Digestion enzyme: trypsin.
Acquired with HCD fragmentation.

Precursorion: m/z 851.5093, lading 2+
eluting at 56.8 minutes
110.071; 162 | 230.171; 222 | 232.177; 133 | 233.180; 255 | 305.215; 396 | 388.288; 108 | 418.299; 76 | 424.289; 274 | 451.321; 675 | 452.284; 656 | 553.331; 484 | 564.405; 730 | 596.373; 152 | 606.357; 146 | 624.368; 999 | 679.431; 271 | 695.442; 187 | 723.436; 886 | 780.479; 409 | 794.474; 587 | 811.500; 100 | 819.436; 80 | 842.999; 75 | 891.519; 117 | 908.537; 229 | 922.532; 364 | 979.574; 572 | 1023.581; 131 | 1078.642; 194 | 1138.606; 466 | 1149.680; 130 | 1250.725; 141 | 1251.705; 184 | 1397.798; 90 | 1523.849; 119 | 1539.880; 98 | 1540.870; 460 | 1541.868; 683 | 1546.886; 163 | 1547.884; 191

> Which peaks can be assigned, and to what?
451.321 [y1 +K[TMTpro]], 564.405 [y2 +L], 679.431 [y3 +D], 780.479 [y4 +T], 908.537 [y5 +Q], 979.574 [y6 +A], 1078.642 [y7 +V], 1149.680 [y8 +A], 1250.725 [y9 +T], 452.284 [b1 +[TMTpro]-F], 553.331 [b2 +T], 624.368 [b3 +A], 723.436 [b4 +V], 794.474 [b5 +A], 922.532 [b6 +Q], 1023.581 [b7 +T], 1138.606 [b8 +D], 891.519 [y5-17], 606.357 [b3-18], 424.289 [a1], 596.373 [a3], 695.442 [a4], 842.999 [precursor-17^2], 305.215 [intact tag]

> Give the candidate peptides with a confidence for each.
1. [TMTpro]-FTAVAQTDLK[TMTpro], 99%